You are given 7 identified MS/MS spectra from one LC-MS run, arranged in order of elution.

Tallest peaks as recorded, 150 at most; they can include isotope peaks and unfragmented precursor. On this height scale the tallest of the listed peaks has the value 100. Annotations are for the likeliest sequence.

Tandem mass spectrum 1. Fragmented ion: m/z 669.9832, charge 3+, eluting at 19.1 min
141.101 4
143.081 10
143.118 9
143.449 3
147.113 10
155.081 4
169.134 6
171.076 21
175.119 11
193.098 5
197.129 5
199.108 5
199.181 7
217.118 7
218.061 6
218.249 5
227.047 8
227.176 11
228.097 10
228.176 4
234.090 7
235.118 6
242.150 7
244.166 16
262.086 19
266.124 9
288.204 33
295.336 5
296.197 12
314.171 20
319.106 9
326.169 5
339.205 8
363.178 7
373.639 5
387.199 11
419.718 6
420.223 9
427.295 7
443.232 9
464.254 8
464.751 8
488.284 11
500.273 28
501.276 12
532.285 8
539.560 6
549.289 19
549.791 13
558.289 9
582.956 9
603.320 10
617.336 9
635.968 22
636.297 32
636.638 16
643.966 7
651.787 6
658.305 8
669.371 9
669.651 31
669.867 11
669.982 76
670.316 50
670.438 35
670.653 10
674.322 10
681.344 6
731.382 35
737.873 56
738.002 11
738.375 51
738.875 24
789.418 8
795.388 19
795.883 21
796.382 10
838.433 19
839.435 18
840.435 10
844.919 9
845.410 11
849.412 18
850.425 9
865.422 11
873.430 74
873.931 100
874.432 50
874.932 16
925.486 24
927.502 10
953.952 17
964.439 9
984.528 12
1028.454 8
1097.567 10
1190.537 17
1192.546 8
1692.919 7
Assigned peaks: {"175.119": "y1+", "288.204": "y2+", "488.284": "y4+", "849.412": "y7+", "964.439": "y8+", "1190.537": "y10+", "737.873": "y12++", "795.388": "y13++", "844.919": "y14++", "873.430": "y15++", "635.968": "y16+++", "262.086": "b2+", "319.106": "b3+", "234.090": "a2+", "669.651": "parent+++", "314.171": "internal AEI", "636.297": "y16+++ 13C", "669.982": "parent+++ 13C", "670.316": "parent+++ 13C2", "670.653": "parent+++ 13C3", "738.375": "y12++ 13C", "738.875": "y12++ 13C2", "795.883": "y13++ 13C", "796.382": "y13++ 13C2", "873.931": "y15++ 13C", "874.432": "y15++ 13C2", "874.932": "y15++ 13C3"}
Interpretation: TC(+57.02)GVDKRPEDMTEAEIR at M+1
Match confidence: very high, 99%
Calculated mass: 2005.9197 Da
Share of listed intensity explained: 52%

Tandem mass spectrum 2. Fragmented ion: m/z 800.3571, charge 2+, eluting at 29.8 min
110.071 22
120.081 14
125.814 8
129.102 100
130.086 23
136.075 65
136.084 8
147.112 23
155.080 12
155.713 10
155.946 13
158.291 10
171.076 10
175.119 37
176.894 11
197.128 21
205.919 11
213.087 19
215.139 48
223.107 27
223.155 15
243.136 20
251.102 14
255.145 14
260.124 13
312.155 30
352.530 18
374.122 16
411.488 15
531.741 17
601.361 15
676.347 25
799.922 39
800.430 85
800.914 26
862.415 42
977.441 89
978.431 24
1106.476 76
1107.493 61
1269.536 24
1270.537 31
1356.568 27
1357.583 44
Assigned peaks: {"175.119": "y1+", "676.347": "y5+", "862.415": "y7+", "977.441": "y8+", "1106.476": "y9+", "1269.536": "y10+", "1356.568": "y11+", "243.136": "b2+", "312.155": "b3-H2O+", "215.139": "a2+", "223.107": "internal SY-CO", "251.102": "internal SY", "136.075": "immonium Y", "1270.537": "y10+ 13C", "1357.583": "y11+ 13C"}
Interpretation: ELSYEDGEMEQLR at M+1
Match confidence: very high, 99%
Calculated mass: 1597.6930 Da
Share of listed intensity explained: 47%

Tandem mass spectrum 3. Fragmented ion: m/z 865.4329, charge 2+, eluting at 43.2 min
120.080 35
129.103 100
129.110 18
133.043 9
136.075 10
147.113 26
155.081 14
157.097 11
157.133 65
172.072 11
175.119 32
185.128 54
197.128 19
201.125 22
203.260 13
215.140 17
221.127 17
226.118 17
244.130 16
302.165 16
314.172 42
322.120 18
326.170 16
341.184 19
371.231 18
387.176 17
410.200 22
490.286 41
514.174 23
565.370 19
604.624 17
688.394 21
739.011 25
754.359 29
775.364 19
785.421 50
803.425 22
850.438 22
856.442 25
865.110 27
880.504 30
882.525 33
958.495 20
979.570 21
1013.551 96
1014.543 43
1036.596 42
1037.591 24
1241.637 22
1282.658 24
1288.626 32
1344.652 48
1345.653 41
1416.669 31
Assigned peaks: {"147.113": "y1+", "688.394": "y6+", "803.425": "y7+", "1013.551": "y9+", "1344.652": "y12+", "185.128": "b2+", "314.172": "b3+", "129.103": "y1-H2O+", "371.231": "y3-H2O+", "157.133": "a2+", "326.170": "internal PLD", "133.043": "immonium C(cam)", "1345.653": "y12+ 13C"}
Interpretation: AIEAGNC(+57.02)PLDAVEELK at M+1
Match confidence: high, 90%
Calculated mass: 1727.8400 Da
Share of listed intensity explained: 37%

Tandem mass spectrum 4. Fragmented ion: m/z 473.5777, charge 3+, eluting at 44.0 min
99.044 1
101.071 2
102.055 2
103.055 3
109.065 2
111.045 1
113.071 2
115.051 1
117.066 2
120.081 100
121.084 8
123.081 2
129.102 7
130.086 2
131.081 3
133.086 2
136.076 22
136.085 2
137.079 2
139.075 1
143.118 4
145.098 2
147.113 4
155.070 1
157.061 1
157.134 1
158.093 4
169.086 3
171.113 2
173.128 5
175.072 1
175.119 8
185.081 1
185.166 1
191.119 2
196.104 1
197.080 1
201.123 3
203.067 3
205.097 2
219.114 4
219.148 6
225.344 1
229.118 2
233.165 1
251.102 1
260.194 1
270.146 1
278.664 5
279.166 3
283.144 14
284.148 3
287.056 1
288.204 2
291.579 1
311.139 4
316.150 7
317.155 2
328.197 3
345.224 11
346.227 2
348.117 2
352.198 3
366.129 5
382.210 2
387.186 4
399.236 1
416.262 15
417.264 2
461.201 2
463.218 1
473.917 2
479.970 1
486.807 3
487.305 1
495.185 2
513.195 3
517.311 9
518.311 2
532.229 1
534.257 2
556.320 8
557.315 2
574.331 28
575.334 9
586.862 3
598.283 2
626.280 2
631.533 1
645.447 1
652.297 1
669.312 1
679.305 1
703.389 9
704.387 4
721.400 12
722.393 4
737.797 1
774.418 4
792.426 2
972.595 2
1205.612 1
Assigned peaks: {"175.119": "y1+", "288.204": "y2+", "345.224": "y3+", "416.262": "y4+", "517.311": "y5+", "574.331": "y6+", "721.400": "y7+", "311.139": "b2+", "513.195": "b4+", "626.280": "b5+", "158.093": "y1-NH3+", "328.197": "y3-NH3+", "399.236": "y4-NH3+", "556.320": "y6-H2O+", "278.664": "y6-H2O++", "703.389": "y7-H2O+", "352.198": "y7-H2O++", "774.418": "y8-H2O+", "495.185": "b4-H2O+", "679.305": "b6-H2O+", "283.144": "a2+", "143.118": "internal GL-CO", "171.113": "internal GL", "175.072": "internal SD-CO", "191.119": "internal AF-CO", "201.123": "internal DL-CO", "203.067": "internal SD", "205.097": "internal FG", "219.114": "internal AF", "229.118": "internal DL", "251.102": "internal YS", "316.150": "internal SDL", "348.117": "internal YSD-H2O", "366.129": "internal YSD", "387.186": "internal SDLA", "120.081": "immonium F", "136.076": "immonium Y", "121.084": "immonium F 13C", "137.079": "immonium Y 13C", "279.166": "y6-H2O++ 13C", "284.148": "a2+ 13C", "317.155": "internal SDL 13C", "346.227": "y3+ 13C", "417.264": "y4+ 13C", "518.311": "y5+ 13C", "575.334": "y6+ 13C", "704.387": "y7-H2O+ 13C"}
Interpretation: FYSDLAFGTAGLR at M+1
Match confidence: very high, 99%
Calculated mass: 1416.7038 Da
Share of listed intensity explained: 76%

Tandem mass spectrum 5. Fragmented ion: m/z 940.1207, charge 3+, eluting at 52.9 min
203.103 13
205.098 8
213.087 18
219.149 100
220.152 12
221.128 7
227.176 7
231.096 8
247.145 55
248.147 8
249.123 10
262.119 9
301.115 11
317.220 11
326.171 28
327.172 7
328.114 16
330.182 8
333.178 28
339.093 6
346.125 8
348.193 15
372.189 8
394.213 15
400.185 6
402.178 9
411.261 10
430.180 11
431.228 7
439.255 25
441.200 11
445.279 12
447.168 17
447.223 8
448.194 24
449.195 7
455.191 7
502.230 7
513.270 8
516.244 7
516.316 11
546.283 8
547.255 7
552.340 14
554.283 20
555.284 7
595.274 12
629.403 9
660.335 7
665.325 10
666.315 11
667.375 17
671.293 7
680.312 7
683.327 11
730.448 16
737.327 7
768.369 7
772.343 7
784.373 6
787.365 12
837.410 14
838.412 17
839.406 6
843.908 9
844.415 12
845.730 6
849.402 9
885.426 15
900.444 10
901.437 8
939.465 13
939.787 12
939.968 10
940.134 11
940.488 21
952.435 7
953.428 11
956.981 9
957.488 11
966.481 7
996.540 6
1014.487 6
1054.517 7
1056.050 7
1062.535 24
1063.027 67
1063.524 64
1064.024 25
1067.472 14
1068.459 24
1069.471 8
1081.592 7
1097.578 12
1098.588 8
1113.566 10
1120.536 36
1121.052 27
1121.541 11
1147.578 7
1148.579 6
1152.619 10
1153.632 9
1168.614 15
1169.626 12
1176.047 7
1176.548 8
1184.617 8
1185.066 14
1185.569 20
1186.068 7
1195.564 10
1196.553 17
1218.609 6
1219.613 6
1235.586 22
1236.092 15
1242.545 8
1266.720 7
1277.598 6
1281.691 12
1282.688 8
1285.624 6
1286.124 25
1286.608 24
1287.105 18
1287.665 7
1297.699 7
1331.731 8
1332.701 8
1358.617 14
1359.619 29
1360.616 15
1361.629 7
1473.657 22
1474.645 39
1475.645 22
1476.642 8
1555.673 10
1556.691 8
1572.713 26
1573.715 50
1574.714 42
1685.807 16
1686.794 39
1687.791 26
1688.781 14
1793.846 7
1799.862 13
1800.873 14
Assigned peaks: {"333.178": "y3+", "595.274": "y5+", "666.315": "y6+", "838.412": "y8+", "953.428": "y9+", "1068.459": "y10+", "1196.553": "y11+", "1359.619": "y12+", "680.312": "y12++", "1474.645": "y13+", "1573.715": "y14+", "787.365": "y14++", "1686.794": "y15+", "843.908": "y15++", "1799.862": "y16+", "900.444": "y16++", "956.981": "y17++", "1014.487": "y18++", "1063.027": "y19++", "1120.536": "y20++", "1185.066": "y21++", "1235.586": "y22++", "1286.124": "y23++", "247.145": "b2+", "348.193": "b3+", "1054.517": "y19-NH3++", "1176.047": "y21-H2O++", "1277.598": "y23-NH3++", "330.182": "b3-H2O+", "431.228": "b4-H2O+", "1113.566": "b10-H2O+", "219.149": "a2+", "939.787": "parent+++", "203.103": "internal TT", "213.087": "internal DP", "221.128": "internal FT-CO", "227.176": "internal LL", "249.123": "internal FT", "326.171": "internal PDL", "328.114": "internal DPD", "346.125": "internal TED", "439.255": "internal PDLL", "441.200": "internal DPDL", "552.340": "internal PDLLI", "220.152": "a2+ 13C", "248.147": "b2+ 13C", "327.172": "internal PDL 13C", "844.415": "y15++ 13C", "957.488": "y17++ 13C", "1063.524": "y19++ 13C", "1064.024": "y19++ 13C2", "1069.471": "y10+ 13C", "1176.548": "y21-H2O++ 13C", "1185.569": "y21++ 13C", "1186.068": "y21++ 13C2", "1236.092": "y22++ 13C", "1360.616": "y12+ 13C", "1361.629": "y12+ 13C2", "1475.645": "y13+ 13C", "1476.642": "y13+ 13C2", "1574.714": "y14+ 13C", "1687.791": "y15+ 13C", "1688.781": "y15+ 13C2", "1800.873": "y16+ 13C"}
Interpretation: VFTTEDPDLLIVDYKDDATAFN(+0.98)GEK at M+1
Match confidence: high, 90%
Calculated mass: 2816.3280 Da
Share of listed intensity explained: 57%

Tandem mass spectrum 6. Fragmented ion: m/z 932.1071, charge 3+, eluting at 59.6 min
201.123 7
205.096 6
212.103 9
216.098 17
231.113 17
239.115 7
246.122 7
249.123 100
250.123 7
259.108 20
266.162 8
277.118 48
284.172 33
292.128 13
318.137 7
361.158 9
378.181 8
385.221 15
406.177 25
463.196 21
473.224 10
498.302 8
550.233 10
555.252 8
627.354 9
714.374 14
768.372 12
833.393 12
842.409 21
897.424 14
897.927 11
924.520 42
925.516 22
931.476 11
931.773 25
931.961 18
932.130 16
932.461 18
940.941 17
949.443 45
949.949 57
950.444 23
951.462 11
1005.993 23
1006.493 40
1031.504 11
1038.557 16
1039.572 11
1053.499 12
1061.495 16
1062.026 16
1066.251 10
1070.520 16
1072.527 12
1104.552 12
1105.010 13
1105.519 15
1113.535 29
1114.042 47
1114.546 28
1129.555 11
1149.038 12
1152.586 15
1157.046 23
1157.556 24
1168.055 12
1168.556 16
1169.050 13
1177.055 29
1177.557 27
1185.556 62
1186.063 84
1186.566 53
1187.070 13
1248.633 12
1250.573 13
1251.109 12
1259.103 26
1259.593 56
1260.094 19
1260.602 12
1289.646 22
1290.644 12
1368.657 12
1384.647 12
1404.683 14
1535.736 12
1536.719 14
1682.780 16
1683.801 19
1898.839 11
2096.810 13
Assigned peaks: {"284.172": "y2+", "385.221": "y3+", "498.302": "y4+", "627.354": "y5+", "714.374": "y6+", "924.520": "y8+", "1038.557": "y9+", "1152.586": "y10+", "1289.646": "y11+", "1404.683": "y12+", "1535.736": "y13+", "768.372": "y13++", "1682.780": "y14+", "949.443": "y16++", "1005.993": "y17++", "1113.535": "y19++", "1157.046": "y20++", "1185.556": "y21++", "1259.103": "y22++", "277.118": "b2+", "266.162": "y2-H2O+", "833.393": "y14-NH3++", "897.424": "y15-NH3++", "940.941": "y16-NH3++", "1061.495": "y18-NH3++", "1105.010": "y19-NH3++", "1177.055": "y21-NH3++", "1250.573": "y22-NH3++", "259.108": "b2-H2O+", "406.177": "b3-H2O+", "463.196": "b4-H2O+", "550.233": "b5-H2O+", "249.123": "a2+", "931.773": "parent+++", "201.123": "internal LS", "205.096": "internal FG", "212.103": "internal NP", "216.098": "internal SQ", "239.115": "internal TH", "292.128": "internal FGS", "250.123": "a2+ 13C", "897.927": "y15-NH3++ 13C", "925.516": "y8+ 13C", "949.949": "y16++ 13C", "950.444": "y16++ 13C2", "1006.493": "y17++ 13C", "1105.519": "y19-NH3++ 13C", "1114.042": "y19++ 13C", "1114.546": "y19++ 13C2", "1157.556": "y20++ 13C", "1177.557": "y21-NH3++ 13C", "1186.063": "y21++ 13C", "1186.566": "y21++ 13C2", "1187.070": "y21++ 13C3", "1290.644": "y11+ 13C"}
Interpretation: EFFGSSQLSQFMDHNNPLSELTHK at M+1
Match confidence: very high, 99%
Calculated mass: 2792.2864 Da
Share of listed intensity explained: 72%

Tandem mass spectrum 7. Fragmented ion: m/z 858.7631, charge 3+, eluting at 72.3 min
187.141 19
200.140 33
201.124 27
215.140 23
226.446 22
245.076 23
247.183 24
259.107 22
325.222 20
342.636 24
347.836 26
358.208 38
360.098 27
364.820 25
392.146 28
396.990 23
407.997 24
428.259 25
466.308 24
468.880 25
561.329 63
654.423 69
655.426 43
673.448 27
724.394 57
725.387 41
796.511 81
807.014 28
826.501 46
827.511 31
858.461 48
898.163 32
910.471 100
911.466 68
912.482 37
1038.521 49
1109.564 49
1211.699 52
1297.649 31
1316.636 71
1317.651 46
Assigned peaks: {"561.329": "y5+", "724.394": "y6+", "910.471": "y7+", "1038.521": "y8+", "1109.564": "y9+", "654.423": "b6+", "826.501": "b8+", "1316.636": "b12+", "392.146": "internal EDF", "655.426": "b6+ 13C", "827.511": "b8+ 13C", "1317.651": "b12+ 13C"}
Interpretation: KLVEAITAMDEDFAQWYTDVVK at M+2
Match confidence: high, 90%
Calculated mass: 2571.2567 Da
Share of listed intensity explained: 41%

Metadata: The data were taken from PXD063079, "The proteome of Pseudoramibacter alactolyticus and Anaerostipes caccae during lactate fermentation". The study covers Anaerostipes caccae and Pseudoramibacter alactolyticus. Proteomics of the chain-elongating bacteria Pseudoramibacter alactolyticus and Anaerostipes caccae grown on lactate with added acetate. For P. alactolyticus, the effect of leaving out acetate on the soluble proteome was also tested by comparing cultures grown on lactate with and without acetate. Conditions of this sample: material: cells; time: mid-exponential phase. enzyme=trypsin. Spectra were acquired by HCD fragmentation; the instrument was Q Exactive.